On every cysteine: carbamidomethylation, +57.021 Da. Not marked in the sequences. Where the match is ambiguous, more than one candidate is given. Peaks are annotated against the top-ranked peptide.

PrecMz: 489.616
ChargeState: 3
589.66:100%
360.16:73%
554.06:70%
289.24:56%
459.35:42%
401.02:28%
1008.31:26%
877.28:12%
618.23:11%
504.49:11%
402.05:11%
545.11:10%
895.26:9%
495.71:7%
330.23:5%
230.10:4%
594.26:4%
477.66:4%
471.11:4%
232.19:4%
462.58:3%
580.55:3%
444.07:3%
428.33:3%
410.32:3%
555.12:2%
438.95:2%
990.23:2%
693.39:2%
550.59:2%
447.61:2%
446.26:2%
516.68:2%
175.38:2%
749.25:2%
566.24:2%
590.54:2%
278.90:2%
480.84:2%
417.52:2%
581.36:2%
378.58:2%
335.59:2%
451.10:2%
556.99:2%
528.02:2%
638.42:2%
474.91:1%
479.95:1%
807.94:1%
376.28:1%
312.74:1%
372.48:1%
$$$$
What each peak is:
| m/z | ion |
|---|---|
| 232.19 | y2 |
| 289.24 | y3 |
| 360.16 | y4 |
| 459.35 | y5 |
| 230.10 | y5++ |
| 330.23 | y7++ |
| 410.32 | b5 |
| 594.26 | b7 |
| 693.39 | b8 |
| 895.26 | b10 |
| 1008.31 | b11 |
| 554.06 | b12++ |
| 589.66 | b13++ |
| 618.23 | b14++ |
| 428.33 | y9-H2O++ |
| 495.71 | b11-H2O++ |
Assignment: APGLAALVDSLVAGGR - very high
Mods: none | Monoisotopic mass: 1465.8253 Da | Matched intensity: 75% | Bonds covered: 9 of 15 | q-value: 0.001

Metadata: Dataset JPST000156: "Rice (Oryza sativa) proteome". Species sampled: Oryza sativa. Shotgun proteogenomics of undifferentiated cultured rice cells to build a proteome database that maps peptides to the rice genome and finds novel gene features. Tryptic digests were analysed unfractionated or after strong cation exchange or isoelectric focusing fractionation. Conditions of this sample: material: undifferentiated cultured cells; extract: tryptic digest; fraction: IEF fraction 4. Proteins were subjected to digestion with trypsin. Tandem mass spectra were obtained on LTQ Orbitrap. The fragment scans are low resolution (about ±0.5 m/z).